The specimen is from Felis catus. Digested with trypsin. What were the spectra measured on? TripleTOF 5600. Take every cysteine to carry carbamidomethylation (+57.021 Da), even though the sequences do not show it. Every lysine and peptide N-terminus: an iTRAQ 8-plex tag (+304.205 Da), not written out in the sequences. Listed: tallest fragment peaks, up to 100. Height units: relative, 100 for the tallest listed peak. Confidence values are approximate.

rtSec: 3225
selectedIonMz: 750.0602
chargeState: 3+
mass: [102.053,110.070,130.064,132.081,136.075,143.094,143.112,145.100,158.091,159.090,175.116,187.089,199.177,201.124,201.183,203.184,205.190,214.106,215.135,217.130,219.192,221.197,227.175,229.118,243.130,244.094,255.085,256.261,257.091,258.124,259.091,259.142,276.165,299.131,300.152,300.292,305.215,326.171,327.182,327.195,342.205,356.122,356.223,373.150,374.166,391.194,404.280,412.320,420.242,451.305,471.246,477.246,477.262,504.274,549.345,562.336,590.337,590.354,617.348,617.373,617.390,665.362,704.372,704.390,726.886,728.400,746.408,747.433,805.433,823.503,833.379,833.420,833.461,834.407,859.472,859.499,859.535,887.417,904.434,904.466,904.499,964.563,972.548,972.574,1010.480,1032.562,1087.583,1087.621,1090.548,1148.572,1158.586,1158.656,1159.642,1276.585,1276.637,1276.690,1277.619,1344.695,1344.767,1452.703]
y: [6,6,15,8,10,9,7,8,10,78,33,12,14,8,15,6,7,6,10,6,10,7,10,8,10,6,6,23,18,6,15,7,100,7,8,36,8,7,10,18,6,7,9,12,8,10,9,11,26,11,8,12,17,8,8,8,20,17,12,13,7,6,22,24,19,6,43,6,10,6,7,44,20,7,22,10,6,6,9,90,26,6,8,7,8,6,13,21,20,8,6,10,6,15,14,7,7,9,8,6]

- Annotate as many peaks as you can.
  276.165 (y_2); 904.466 (b_6); 159.090 (immonium W); 833.420 (b_5); 746.408 (y_6); 175.116 (y_1); 420.242 (b_1); 704.390 (b_4); 590.337 (b_3); 1090.548 (b_7); 477.262 (b_2); 1087.583 (y_9); 617.373 (y_5); 373.150 (internal WAD); 227.175 (internal LL); 158.091 (y_1-NH3); 391.194 (y_3); 859.499 (y_7); 805.433 (a_5); 1158.656 (y_10); 1344.695 (y_11); 374.166 (y_3-NH3); 229.118 (internal DL); 201.124 (internal DL-CO); 471.246 (internal DLLE); 305.215 (cleaved tag); 504.274 (y_4); 972.574 (y_8); 259.142 (y_2-NH3); 244.094 (internal NE); 258.124 (internal AW); 342.205 (internal DLL); 728.400 (y_6-H2O)

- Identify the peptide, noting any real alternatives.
  DGLNEAWADLLELIDTR
Match confidence: firm
Close rivals: none

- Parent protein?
  Spectrin beta chain (SPTBN1, A0ABI7VQT8), residues 1783 to 1799.

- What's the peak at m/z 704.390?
  Ion: b_4. m/z: 704.390. Corresponds to the first 4 residues (DGLN), charge 1+.

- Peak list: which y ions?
  y1, y2, y3, y4, y5, y6, y7, y8, y9, y10 and y11.